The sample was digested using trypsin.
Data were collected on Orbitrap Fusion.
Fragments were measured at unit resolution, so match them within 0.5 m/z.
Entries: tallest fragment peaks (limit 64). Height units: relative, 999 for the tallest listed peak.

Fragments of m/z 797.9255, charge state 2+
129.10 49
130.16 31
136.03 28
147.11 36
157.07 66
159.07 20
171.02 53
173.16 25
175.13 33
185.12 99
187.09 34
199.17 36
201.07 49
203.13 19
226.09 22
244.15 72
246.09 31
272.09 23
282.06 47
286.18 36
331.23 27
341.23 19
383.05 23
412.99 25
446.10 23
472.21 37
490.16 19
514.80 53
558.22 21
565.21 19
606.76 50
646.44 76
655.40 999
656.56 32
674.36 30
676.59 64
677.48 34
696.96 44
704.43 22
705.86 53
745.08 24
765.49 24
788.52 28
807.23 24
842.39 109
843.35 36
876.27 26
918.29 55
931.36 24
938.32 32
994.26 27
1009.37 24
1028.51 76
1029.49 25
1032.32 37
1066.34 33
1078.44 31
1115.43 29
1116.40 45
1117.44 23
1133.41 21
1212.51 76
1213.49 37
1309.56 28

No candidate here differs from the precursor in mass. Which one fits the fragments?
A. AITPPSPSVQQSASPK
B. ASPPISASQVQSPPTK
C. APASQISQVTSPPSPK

It is A, AITPPSPSVQQSASPK.

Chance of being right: 0.99
Assignments:
* 147.11 = y1
* 244.15 = y2
* 331.23 = y3
* 1028.51 = y10
* 514.80 = y10++
* 606.76 = y12++
* 1309.56 = y13
* 655.40 = y13++
* 705.86 = y14++
* 185.12 = b2
* 286.18 = b3
* 129.10 = y1-H2O
* 226.09 = y2-H2O
* 472.21 = y5-NH3
* 157.07 = a2
* 1029.49 = y10 M+1